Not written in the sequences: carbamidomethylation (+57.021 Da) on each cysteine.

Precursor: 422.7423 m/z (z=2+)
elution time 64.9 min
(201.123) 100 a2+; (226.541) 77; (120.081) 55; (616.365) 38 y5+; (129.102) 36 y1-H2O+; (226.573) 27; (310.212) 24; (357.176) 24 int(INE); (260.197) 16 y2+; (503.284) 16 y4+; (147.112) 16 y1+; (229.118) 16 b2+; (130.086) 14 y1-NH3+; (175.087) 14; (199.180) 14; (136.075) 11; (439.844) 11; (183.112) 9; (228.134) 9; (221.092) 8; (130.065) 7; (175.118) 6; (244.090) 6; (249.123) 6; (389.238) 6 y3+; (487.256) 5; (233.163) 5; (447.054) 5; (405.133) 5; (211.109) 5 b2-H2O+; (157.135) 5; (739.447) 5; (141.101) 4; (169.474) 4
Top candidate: DLINELK, probability 75% / DLLNELK, probability 25%
Neutral mass: 843.470 Da

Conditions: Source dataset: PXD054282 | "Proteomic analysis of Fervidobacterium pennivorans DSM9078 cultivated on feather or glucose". Sampled organism(s): Fervidobacterium pennivorans DSM 9078. Sample details: strain: DSM 9078; genome: CP003260. The enzyme used for digestion was trypsin. Mass spectrometer used: Orbitrap Exploris 480.